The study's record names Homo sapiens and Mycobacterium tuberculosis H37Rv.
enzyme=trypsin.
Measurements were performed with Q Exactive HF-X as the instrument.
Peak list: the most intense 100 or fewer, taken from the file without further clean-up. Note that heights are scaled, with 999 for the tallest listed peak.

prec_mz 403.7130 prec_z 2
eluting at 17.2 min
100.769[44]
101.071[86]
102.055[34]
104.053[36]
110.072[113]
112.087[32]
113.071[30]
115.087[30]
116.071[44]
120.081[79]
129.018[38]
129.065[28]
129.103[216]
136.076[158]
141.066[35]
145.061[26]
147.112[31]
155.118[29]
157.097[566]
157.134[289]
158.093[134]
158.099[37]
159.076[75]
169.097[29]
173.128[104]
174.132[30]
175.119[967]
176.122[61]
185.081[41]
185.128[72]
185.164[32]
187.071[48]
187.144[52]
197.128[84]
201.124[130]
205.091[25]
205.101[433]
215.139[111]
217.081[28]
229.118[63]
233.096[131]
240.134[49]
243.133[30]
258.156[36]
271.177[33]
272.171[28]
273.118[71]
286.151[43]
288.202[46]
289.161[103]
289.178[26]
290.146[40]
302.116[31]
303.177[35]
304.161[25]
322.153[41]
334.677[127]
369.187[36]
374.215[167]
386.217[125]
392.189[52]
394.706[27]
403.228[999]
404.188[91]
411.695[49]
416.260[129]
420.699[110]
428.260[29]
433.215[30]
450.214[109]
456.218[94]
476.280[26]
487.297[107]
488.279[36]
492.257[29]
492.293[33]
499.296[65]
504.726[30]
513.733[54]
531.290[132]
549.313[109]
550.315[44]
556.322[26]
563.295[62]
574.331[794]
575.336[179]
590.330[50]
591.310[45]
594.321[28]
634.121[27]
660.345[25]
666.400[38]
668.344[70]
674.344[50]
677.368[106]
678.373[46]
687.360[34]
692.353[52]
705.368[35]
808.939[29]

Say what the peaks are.
175.119 = y1 | 303.177 = y2 | 374.215 = y3 | 487.297 = y4 | 574.331 = y5 | 705.368 = y6 | 233.096 = b2 | 433.215 = b4 | 158.093 = y1-NH3 | 286.151 = y2-NH3 | 556.322 = y5-H2O | 687.360 = y6-H2O | 302.116 = b3-H2O | 205.101 = a2 | 394.706 = prec-H2O^2 | 101.071 = imm Q | 104.053 = imm M | 112.087 = imm R-NH3 | 176.122 = y1 iso1 | 575.336 = y5 iso1

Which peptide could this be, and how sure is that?
TMSIAQR
Match confidence: 0.99
Alternatives: none close